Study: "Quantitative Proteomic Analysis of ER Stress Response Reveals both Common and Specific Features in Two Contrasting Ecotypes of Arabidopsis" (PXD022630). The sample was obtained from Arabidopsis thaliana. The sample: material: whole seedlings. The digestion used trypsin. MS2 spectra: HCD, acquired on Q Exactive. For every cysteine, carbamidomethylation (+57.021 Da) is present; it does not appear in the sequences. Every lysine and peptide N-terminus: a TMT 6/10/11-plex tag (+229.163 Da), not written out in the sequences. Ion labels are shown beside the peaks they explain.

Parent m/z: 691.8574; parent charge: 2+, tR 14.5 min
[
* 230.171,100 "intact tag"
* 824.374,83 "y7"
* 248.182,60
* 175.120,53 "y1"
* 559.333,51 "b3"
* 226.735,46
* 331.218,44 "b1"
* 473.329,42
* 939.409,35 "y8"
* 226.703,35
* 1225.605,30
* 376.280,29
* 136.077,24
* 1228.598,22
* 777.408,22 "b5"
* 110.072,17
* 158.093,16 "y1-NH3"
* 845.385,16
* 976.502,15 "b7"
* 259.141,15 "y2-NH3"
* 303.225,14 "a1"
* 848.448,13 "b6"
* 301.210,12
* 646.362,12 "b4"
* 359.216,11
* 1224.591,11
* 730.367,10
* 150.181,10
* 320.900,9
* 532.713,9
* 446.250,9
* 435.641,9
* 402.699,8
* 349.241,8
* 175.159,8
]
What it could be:
* TIN[Deamidated]SMAQMTR (99%)
Calculated mass: 1381.6897 Da; Error: +7.7 ppm; Explained intensity: 52%; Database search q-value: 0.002; Neutral mass: 1381.700 Da